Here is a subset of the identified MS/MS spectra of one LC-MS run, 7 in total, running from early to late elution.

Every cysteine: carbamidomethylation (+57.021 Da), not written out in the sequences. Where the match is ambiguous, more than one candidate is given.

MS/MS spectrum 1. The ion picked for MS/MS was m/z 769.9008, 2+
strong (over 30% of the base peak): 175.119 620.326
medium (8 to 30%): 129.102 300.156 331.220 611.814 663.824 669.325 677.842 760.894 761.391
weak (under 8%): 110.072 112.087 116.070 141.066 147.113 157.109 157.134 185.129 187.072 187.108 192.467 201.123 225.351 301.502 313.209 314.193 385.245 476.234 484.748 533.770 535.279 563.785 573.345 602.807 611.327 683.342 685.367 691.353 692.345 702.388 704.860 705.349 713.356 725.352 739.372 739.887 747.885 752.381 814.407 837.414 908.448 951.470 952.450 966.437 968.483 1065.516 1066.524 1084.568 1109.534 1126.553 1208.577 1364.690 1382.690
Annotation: 110.07 H immonium, 112.09 R-NH3 immonium, 157.11 y1-H2O, 157.13 a2, 175.12 y1, 185.13 b2, 187.07 int(AD), 300.16 b3, 313.21 y2-H2O, 314.19 y2-NH3, 331.22 y2, 476.23 y7-NH3(2+), 484.75 y7(2+), 535.28 y8(2+), 563.79 y9(2+), 573.35 y4, 611.33 y10-H2O(2+), 611.81 y10-NH3(2+), 620.33 y10(2+), 669.33 y11-NH3(2+), 677.84 y11(2+), 685.37 y5-NH3, 702.39 y5, 713.36 y12(2+), 760.89 prec-H2O(2+), 761.39 prec-NH3(2+), 814.41 y6-NH3, 837.41 b8, 951.47 y7-NH3, 966.44 b9, 968.48 y7, 1109.53 y9-NH3, 1126.55 y9, 1208.58 b11, 1364.69 b12
ID: LADIGTHEELERR
Estimated confidence: secure, 99%
Also possible: none found
Error: +1.4 ppm; Matched intensity: 74%; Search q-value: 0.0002; Protein's organism: Streptomyces peucetius; Stretches of unproven order: H7-E8, L10-E11

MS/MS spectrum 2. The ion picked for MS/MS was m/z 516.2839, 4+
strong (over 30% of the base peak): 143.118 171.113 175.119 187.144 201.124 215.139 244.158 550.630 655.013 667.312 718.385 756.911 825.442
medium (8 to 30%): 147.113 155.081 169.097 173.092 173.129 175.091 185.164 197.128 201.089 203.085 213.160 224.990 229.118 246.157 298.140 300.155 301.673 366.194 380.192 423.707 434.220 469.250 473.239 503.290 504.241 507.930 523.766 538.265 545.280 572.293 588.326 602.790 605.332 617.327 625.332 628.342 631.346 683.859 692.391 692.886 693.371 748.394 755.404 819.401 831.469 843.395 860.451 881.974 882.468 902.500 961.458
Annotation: 143.12 a2, 147.11 y1, 171.11 b2, 173.09 y3-H2O(2+), 300.16 b3, 380.19 int(ELH), 550.63 y14(3+), 588.33 y15(3+), 655.01 y17(3+), 692.39 y12(2+), 692.89 y12(2+)+i, 748.39 y13-NH3(2+), 756.91 y13(2+), 825.44 y14(2+)
ID: VAELHEIREQALRGPSEK
Estimated confidence: probable, 90%
Also possible: none found
Error: +4.7 ppm; Matched intensity: 26%; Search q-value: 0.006; Stretches of unproven order: I7-E17

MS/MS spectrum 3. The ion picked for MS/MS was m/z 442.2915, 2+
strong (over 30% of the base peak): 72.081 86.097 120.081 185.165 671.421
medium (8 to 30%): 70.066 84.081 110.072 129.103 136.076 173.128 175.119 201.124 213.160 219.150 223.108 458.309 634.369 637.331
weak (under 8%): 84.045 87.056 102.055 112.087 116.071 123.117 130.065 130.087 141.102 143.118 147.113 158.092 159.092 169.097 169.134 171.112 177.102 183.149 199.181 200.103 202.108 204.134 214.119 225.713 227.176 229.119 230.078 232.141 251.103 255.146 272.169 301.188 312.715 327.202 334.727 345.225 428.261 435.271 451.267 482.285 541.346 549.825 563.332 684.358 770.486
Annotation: 72.08 V immonium, 86.10 L/I immonium, 112.09 R-NH3 immonium, 143.12 int(AV-CO), 158.09 y1-NH3, 171.11 int(AV), 175.12 y1, 185.17 a2, 213.16 b2, 214.12 int(VGG), 327.20 b4, 345.23 y3, 458.31 y4, 671.42 y7, 770.49 y8
ID: LVGGVIAVR
Estimated confidence: secure, 99%
Also possible: none found
Error: +3.8 ppm; Matched intensity: 48%; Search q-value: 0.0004; Stretches of unproven order: A7-V8

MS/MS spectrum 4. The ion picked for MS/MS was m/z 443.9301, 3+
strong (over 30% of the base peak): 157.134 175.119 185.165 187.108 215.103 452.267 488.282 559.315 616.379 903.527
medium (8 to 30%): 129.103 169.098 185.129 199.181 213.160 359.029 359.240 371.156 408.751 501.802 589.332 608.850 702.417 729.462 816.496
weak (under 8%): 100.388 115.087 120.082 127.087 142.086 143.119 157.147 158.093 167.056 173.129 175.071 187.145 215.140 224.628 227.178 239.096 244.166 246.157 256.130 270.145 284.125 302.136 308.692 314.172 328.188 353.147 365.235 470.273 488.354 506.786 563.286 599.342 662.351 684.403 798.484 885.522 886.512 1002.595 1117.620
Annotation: 157.13 int(LA-CO), 158.09 y1-NH3, 169.10 int(VS-H2O), 175.07 int(SS), 175.12 y1, 185.13 int(LA), 185.17 a2, 187.11 int(VS), 213.16 b2, 215.10 int(VD), 246.16 y2, 284.13 int(DVS-H2O), 302.14 int(DVS), 308.69 y5(2+), 314.17 int(VDV), 328.19 b3, 359.24 y3, 365.24 y6(2+), 408.75 y7(2+), 452.27 y8(2+), 470.27 y4-H2O, 488.28 y4, 501.80 y9(2+), 559.32 y10(2+), 608.85 y11(2+), 616.38 y5, 729.46 y6, 798.48 y7-H2O, 816.50 y7, 885.52 y8-H2O, 903.53 y8, 1002.60 y9, 1117.62 y10
ID: IVDVSSIKELAR
Estimated confidence: secure, 99%
Also possible: none found
Error: +1.6 ppm; Matched intensity: 77%; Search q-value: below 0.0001; Stretches of unproven order: none

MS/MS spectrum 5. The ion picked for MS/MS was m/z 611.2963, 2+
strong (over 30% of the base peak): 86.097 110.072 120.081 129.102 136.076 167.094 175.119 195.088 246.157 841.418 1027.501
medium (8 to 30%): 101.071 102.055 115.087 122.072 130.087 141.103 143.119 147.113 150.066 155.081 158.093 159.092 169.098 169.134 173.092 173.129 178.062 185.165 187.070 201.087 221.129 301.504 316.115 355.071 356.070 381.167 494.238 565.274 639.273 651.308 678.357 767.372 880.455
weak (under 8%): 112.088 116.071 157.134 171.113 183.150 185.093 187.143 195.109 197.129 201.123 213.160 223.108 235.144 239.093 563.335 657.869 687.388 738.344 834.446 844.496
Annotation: 86.10 L/I immonium, 110.07 H immonium, 112.09 R-NH3 immonium, 120.08 F immonium, 136.08 Y immonium, 158.09 y1-NH3, 159.09 W immonium, 167.09 a2, 175.12 y1, 195.09 b2, 381.17 b3, 494.24 y4, 565.27 y5, 678.36 y6, 841.42 y7, 1027.50 y8
ID: GHWYLAGFDR
Estimated confidence: secure, 99%
Also possible: none found
Error: +4.4 ppm; Matched intensity: 53%; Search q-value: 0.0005; Stretches of unproven order: G1-H2, G7-D9

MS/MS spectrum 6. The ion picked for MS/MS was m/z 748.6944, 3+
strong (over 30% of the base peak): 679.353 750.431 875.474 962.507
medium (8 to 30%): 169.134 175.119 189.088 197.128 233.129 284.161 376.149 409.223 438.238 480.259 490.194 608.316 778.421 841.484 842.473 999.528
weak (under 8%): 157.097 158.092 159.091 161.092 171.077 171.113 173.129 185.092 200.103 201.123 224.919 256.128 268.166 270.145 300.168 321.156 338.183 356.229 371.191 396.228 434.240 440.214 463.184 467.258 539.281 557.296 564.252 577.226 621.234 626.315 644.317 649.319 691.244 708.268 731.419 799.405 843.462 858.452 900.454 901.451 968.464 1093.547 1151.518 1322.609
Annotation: 157.10 int(SP-CO), 158.09 y1-NH3, 161.09 a2, 169.13 int(PV-CO), 171.08 b2-H2O, 171.11 int(VA), 173.13 int(SL-CO), 175.12 y1, 185.09 int(SP), 189.09 b2, 197.13 int(PV), 200.10 int(AQ), 201.12 int(SL), 268.17 int(PVA), 284.16 b3-H2O, 321.16 y2-NH3, 338.18 y2, 371.19 b4-H2O, 376.15 int(PYD), 409.22 y3, 438.24 y8(2+), 463.18 int(SPYD), 480.26 y4, 490.19 int(PYDN), 557.30 b6-H2O, 608.32 y5, 621.23 int(PYDNM), 679.35 y6, 708.27 int(PYDNMS), 778.42 y7, 858.45 y8-NH3, 875.47 y8, 962.51 y9, 1093.55 y10, 1151.52 b11, 1322.61 y12
ID: TSLSSVSPYDNMSPVAQAAYR
Estimated confidence: secure, 99%
Also possible: none found
Error: +3.8 ppm; Matched intensity: 62%; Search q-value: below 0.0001; Protein's organism: Streptomyces peucetius; Stretches of unproven order: T1-S2, L3-Y9, D10-N11

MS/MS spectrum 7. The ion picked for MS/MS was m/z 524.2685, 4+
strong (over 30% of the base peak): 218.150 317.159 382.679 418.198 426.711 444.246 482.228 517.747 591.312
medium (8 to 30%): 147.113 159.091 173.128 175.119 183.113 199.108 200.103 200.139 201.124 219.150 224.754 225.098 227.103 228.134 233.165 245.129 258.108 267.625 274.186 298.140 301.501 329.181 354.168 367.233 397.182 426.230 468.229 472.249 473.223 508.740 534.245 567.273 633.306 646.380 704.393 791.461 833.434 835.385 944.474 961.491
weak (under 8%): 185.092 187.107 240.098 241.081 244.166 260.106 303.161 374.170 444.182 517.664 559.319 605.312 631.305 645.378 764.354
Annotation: 147.11 y1, 199.11 int(PE-CO), 200.10 int(AQ), 200.14 y2-H2O, 201.12 y2-NH3, 218.15 y2, 225.10 b2, 227.10 int(PE), 228.13 int(VQ), 240.10 int(QE-H2O), 245.13 int(FP), 258.11 int(QE), 267.63 b5(2+), 298.14 int(PEA), 317.16 b6(2+), 329.18 y3-H2O, 374.17 int(FPE), 382.68 b7(2+), 397.18 b4, 418.20 b8(2+), 426.23 y4-H2O, 444.25 y4, 472.25 y8-H2O(2+), 473.22 b9-H2O(2+), 482.23 b9(2+), 508.74 b10-H2O(2+), 517.75 b10(2+), 534.25 b5, 567.27 b11(2+), 591.31 y5, 605.31 a6, 631.31 b12(2+), 633.31 b6, 704.39 y6, 764.35 b7, 833.43 y7, 835.39 b8, 944.47 y8-NH3, 961.49 y8
ID: HSTAHVMAQAVQELFPEAK
Estimated confidence: secure, 99%
Also possible: none found
Error: +4.0 ppm; Matched intensity: 76%; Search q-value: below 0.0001; Protein's organism: Streptomyces peucetius; Stretches of unproven order: H1-S2, T3-A4, P16-E17

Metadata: Sample source (organism): Streptomyces peucetius subsp. caesius. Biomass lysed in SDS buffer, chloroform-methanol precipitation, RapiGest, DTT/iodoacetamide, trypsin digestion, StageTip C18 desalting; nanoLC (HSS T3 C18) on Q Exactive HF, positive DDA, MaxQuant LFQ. Digestion: trypsin. Instrument = Q Exactive HF; fragmentation = HCD.